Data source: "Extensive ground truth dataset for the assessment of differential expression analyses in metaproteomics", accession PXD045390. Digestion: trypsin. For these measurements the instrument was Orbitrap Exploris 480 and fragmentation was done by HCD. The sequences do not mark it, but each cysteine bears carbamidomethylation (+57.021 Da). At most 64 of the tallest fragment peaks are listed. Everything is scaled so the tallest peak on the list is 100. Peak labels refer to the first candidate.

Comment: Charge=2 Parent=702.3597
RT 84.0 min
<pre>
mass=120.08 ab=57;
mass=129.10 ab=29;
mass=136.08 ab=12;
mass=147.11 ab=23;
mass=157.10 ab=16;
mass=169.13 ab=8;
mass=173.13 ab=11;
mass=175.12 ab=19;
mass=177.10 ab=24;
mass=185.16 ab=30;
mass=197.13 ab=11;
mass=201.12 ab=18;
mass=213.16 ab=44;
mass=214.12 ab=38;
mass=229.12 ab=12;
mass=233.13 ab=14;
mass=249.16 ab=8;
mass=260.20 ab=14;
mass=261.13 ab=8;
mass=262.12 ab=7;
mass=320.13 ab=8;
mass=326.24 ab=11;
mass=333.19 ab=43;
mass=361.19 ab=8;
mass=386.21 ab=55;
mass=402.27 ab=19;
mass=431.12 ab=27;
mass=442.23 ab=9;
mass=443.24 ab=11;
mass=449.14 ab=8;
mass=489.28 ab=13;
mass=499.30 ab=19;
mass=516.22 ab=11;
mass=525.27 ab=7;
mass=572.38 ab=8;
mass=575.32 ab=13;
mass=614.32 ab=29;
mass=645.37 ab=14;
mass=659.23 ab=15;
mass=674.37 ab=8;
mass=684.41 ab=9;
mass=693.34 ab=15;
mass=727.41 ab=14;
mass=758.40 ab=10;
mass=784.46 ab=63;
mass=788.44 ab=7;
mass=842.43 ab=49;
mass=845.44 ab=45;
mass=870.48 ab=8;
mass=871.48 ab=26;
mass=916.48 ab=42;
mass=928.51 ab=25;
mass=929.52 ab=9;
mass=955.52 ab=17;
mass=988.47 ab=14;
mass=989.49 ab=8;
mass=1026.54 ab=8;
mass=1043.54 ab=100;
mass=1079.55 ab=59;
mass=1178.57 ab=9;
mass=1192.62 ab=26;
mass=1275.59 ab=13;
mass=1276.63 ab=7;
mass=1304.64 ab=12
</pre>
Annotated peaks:
| m/z | ion |
|---|---|
| 147.11 | y(1) +K |
| 260.20 | y(2) +I |
| 402.27 | y(4) +AA |
| 572.38 | y(6) +AV |
| 784.46 | y(8) +PD |
| 871.48 | y(9) +S |
| 928.51 | y(10) +G |
| 1043.54 | y(11) +D |
| 1304.64 | y(14) +GGF |
| 157.10 | b(2) +VG |
| 214.12 | b(3) +G |
| 361.19 | b(4) +F |
| 129.10 | a(2) |
| 333.19 | a(4) |
| 262.12 | GGF internal |
| 320.13 | GFD internal |
| 120.08 | immonium F |
Proposed peptide: VGGFDGSPDAVAAIK - 0.99
Elemental formula: C62H98N16O21
Theoretical neutral mass: 1402.7092 Da
Mass error: -3.1 ppm
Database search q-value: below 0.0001
Measured neutral mass: 1402.705 Da
Apparently also in the isolation window: EGDM[+15.9949]IDIDIPNR, 2+, precursor 702.33. Ions: y(1) 175.12, y(3) 386.21, y(4) 499.30, y(5) 614.32, y(6) 727.41, y(7) 842.43, y(8) 955.52